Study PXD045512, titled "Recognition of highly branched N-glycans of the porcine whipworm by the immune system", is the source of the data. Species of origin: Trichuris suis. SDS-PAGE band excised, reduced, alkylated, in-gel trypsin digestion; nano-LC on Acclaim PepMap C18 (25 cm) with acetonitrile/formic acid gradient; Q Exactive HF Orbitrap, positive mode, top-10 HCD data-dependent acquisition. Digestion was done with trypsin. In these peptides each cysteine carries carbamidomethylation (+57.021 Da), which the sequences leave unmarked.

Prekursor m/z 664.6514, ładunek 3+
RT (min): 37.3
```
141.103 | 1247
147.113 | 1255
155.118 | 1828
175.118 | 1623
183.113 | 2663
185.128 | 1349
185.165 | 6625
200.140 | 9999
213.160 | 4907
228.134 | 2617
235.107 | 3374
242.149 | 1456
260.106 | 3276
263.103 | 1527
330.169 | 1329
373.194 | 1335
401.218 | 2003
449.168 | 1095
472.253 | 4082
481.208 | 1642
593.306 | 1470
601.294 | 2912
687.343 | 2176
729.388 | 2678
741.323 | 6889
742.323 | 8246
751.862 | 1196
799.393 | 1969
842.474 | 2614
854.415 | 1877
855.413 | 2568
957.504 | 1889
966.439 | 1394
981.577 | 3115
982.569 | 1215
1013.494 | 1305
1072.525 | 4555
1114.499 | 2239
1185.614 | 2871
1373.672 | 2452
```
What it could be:
1. NIDFEGMIDDLKEAPER (confidence 0.99)
Calculated mass: 1990.9306 Da | Precursor error: +0.9 ppm | Share of listed intensity explained: 46% | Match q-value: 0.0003 | Species: Trichuris suis | Observed mass: 1990.932 Da | Stretches of unproven order: N1-I2, D3-F4, G6-M7, P15-E16
Fragment matches: 175.118 y1+ | 401.218 y3+ | 472.253 y4+ | 601.294 y5+ | 729.388 y6+ | 842.474 y7+ | 957.504 y8+ | 1072.525 y9+ | 1185.614 y10+ | 593.306 y10++ | 1373.672 y12+ | 687.343 y12++ | 751.862 y13++ | 228.134 b2+ | 200.140 a2+ | 235.107 internal DF-CO | 263.103 internal DF | 449.168 internal DFEG